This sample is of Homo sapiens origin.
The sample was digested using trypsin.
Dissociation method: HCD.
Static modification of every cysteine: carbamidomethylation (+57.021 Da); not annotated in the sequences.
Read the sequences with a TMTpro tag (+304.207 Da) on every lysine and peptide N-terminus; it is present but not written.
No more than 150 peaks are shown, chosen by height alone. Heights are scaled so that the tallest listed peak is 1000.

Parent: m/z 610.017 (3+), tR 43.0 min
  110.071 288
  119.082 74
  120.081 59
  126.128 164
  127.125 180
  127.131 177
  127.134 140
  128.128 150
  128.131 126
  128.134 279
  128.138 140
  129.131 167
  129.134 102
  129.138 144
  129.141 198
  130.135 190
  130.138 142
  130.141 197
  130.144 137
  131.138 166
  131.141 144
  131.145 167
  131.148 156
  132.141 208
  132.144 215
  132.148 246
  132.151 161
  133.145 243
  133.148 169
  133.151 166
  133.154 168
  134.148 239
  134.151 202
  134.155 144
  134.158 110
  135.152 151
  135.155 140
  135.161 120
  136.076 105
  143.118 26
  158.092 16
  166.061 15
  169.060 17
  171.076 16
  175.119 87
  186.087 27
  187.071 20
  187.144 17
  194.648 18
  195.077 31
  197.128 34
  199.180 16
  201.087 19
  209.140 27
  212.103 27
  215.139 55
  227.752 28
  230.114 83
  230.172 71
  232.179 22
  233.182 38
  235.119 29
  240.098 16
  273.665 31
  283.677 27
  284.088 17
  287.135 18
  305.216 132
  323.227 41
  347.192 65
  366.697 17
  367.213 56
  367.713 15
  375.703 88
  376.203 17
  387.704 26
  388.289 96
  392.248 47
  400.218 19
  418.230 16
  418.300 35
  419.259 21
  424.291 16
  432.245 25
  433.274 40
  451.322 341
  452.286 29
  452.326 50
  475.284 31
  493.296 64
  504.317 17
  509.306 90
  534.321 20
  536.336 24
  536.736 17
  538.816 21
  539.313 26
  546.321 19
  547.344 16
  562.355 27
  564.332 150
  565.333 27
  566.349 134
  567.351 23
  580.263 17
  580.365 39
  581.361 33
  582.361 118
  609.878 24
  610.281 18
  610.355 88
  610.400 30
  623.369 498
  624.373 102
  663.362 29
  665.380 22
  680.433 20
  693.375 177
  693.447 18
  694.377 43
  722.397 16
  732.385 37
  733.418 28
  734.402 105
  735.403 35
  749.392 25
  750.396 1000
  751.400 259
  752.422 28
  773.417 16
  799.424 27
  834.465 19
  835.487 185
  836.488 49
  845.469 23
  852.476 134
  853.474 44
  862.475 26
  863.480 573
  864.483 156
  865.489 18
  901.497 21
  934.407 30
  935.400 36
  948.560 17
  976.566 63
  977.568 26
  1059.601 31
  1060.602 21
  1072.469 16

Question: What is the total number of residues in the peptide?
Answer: 12 residues.

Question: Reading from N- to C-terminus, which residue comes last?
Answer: Lysine, symbol K.

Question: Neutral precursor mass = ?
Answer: In daltons, 1827.029, from (m/z − 1.00728) × 3.

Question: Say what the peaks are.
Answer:
y1	451.32
y2	566.35
y2^2+	283.68
y3	623.37
y5	852.48
b1	392.25
b2	493.30
b3	564.33
b4	693.38
b5	750.40
b6	863.48
b7	976.57
y4-H2O	733.42
y4-NH3	734.40
y4-H2O^2+	367.21
y5-H2O	834.47
y5-NH3^2+	418.23
b2-H2O	475.28
b3-H2O	546.32
b5-H2O	732.39
b6-H2O	845.47
b8-H2O	1059.60
a3	536.34
a4	665.38
a5	722.40
a6	835.49
internal-QG-CO	158.09
internal-EG-H2O	169.06
internal-QG	186.09
internal-EG	187.07
internal-LT-CO	187.14
internal-LT-H2O	197.13
internal-AE	201.09
internal-TQ-H2O	212.10
internal-LT	215.14
internal-TQ	230.11
internal-TQG	287.14
internal-LTQG	400.22
cleaved tag	305.22
reporter ion	126.13
reporter ion	127.13
reporter ion	127.13
reporter ion	127.13
reporter ion	128.13
reporter ion	128.13
reporter ion	128.13
reporter ion	128.14
reporter ion	129.13
reporter ion	129.13
reporter ion	129.14
reporter ion	129.14
reporter ion	130.14
reporter ion	130.14
reporter ion	130.14
reporter ion	130.14
reporter ion	131.14
reporter ion	131.14
reporter ion	131.15
reporter ion	131.15
reporter ion	132.14
reporter ion	132.14
reporter ion	132.15
reporter ion	132.15
reporter ion	133.15
reporter ion	133.15
reporter ion	133.15
reporter ion	133.15
reporter ion	134.15
reporter ion	134.15
reporter ion	134.16
reporter ion	134.16
reporter ion	135.15
reporter ion	135.16
reporter ion	135.16
y4-H2O^2+ M+1	367.71
y1 M+1	452.33
b3 M+1	565.33
y2 M+1	567.35
y3 M+1	624.37
b4 M+1	694.38
y4-NH3 M+1	735.40
b5 M+1	751.40
a6 M+1	836.49
y5 M+1	853.47
b6 M+1	864.48
b6 M+2	865.49
b7 M+1	977.57
b8-H2O M+1	1060.60

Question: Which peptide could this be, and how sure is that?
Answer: STAEGLLTQGDK (confidence 99%)